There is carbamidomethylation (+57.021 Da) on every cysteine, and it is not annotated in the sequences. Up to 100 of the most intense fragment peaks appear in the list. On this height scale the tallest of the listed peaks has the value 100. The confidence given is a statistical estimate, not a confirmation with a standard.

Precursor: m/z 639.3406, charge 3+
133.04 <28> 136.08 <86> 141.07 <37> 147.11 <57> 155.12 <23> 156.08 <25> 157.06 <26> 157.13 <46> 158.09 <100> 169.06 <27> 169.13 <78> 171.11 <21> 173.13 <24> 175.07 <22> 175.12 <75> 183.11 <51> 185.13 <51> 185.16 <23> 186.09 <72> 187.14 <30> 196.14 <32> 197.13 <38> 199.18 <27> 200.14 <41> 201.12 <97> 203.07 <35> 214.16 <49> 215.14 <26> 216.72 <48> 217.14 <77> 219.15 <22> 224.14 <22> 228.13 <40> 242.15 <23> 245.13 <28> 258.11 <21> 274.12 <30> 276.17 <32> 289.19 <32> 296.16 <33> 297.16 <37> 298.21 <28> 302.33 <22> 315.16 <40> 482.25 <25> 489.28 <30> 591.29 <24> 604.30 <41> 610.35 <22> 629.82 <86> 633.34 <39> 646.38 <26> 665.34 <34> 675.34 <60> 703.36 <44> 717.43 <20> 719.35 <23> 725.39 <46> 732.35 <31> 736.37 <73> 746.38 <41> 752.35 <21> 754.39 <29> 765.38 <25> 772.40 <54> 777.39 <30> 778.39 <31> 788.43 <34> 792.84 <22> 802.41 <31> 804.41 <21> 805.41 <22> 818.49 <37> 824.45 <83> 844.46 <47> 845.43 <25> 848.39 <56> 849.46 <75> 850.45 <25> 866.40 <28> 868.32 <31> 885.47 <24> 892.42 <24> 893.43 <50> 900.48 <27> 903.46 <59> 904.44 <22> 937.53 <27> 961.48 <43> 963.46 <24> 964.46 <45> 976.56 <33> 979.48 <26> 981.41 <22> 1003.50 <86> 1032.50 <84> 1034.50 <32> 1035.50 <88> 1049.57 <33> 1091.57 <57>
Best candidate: EVSGHVQELIVDKYATK
Conf.: strong, 90%
Chemical formula: C85H138N22O28 | Mass error: -2.7 ppm | Share of listed intensity explained: 18% | Backbone bonds with an ion: 7 of 16 | Neutral mass: 1915.000 Da
Fragment annotation: 136.08 = imm. Y | 147.11 = y1 | 201.12 = a2 | 591.29 = b6-H2O | 610.35 = y5 | 633.34 = prec-H2O+++ | 719.35 = b7-H2O | 725.39 = y6 | 824.45 = y7 | 844.46 = y15++ | 848.39 = b8-H2O | 866.40 = b8 | 885.47 = b16++ | 937.53 = y8 | 961.48 = b9-H2O | 979.48 = b9

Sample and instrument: The sample was taken from Giardia duodenalis assemblage B. Recorded for this sample: strain: WBC6; material: trophozoites; genotype: wild type (untransfected); medium: modified TYI-S-33. Enzymatic digestion was performed using trypsin. Fragmentation by HCD; spectra measured on Q Exactive HF.